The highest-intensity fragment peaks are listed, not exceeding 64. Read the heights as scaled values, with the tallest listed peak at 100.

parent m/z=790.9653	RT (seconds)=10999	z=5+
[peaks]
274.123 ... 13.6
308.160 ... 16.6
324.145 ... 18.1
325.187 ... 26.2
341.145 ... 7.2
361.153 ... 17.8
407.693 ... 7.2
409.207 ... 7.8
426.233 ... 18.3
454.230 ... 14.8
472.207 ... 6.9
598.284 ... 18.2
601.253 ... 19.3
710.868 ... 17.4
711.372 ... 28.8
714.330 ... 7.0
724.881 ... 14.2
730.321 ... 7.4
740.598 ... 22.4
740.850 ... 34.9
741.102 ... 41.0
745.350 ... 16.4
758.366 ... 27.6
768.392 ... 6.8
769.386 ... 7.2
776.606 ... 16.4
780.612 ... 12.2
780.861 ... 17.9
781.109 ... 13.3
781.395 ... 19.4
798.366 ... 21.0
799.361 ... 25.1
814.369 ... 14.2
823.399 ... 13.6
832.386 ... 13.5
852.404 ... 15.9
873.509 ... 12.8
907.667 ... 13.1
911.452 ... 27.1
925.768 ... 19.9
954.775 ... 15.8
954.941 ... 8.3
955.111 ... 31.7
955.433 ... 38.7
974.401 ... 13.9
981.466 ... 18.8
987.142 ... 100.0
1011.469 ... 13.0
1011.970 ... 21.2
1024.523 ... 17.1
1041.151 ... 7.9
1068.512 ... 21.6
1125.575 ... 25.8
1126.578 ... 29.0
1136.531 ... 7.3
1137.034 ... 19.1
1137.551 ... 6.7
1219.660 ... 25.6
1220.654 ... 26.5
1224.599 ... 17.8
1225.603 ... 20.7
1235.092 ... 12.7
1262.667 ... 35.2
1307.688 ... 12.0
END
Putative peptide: NPLTGDFSC(cam)PSGYSPVHLLSQIHEEGYNHLEC(cam)HR
P(correct): 0.90
Formula: C171H252N50O55S2; Calculated mass: 3949.7901 Da; Intensity explained: 38%; Source protein: Macrophage-expressed gene 1 protein (MPEG1, Q2M385); Taxon: Homo sapiens; Order not fixed by the main ion series: N1-L3, G5-D6, G12-Y13, P15-V16, H17-L18, S20-H29, C32-R34
Fragment annotation:
ion	m/z
b3-17	308.160
b3	325.187
b4-17	409.207
b4	426.233
y3	472.207
b6	598.284
y4	601.253
y5	714.330
b7	745.350
b8-18	814.369
y20^3+	823.399
b8	832.386
y21^3+	852.404
y23^3+	925.768
y24^3+	954.775
y15^2+	954.941
y24^3+ M+1	955.111
b9-18	974.401
y25^3+	987.142
y16^2+	1011.469
y16^2+ M+1	1011.970
y18^2+	1136.531
y18^2+ M+1	1137.034
y20-18^2+	1225.603

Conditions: Species sampled: Homo sapiens. Sample conditions: material: peripheral blood mononuclear cell nuclear extract; treatment: none (nuclear proteome); extract: nuclear extract, FASP digest; method: label-free, SAX fractionation; fraction: SAX pH 4. Proteolytic enzyme: trypsin. Note that fragmentation was by HCD.